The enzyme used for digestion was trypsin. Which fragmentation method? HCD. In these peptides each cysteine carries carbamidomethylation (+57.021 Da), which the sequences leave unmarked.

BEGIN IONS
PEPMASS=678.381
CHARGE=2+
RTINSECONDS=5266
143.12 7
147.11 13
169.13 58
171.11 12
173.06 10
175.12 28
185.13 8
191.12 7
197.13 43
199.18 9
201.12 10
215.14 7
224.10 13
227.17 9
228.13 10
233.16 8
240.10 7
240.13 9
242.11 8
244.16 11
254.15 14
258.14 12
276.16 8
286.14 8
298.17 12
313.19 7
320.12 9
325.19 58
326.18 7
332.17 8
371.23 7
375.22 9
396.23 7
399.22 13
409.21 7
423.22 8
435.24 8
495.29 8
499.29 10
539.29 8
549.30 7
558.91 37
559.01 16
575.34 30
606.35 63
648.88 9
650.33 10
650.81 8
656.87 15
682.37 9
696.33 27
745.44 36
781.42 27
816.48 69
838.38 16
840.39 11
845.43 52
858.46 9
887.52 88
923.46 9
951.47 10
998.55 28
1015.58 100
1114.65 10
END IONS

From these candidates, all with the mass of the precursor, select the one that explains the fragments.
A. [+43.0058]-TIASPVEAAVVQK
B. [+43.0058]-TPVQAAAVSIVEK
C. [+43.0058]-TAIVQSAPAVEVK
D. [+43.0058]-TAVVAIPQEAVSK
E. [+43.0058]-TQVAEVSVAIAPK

[+43.0058]-TPVQAAAVSIVEK, option B. Matched b and y ions: 3 for A, 12 for B, 3 for C, 2 for D and 3 for E.

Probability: 99%
Fragment ions:
ion	m/z
int AV-CO	143.12
y1	147.11
int PV-CO	169.13
int AV	171.11
int PV	197.13
int SI	201.12
b2-H2O	224.10
int VQ	228.13
b2	242.11
y2-H2O	258.14
y2	276.16
a3	313.19
int PVQ	325.19
int AVSI	371.23
y3	375.22
int PVQA	396.23
y10-H2O²⁺	499.29
y5	575.34
y12²⁺	606.35
y7	745.44
b8	781.42
y8	816.48
y9	887.52
y10-NH3	998.55
y10	1015.58
y11	1114.65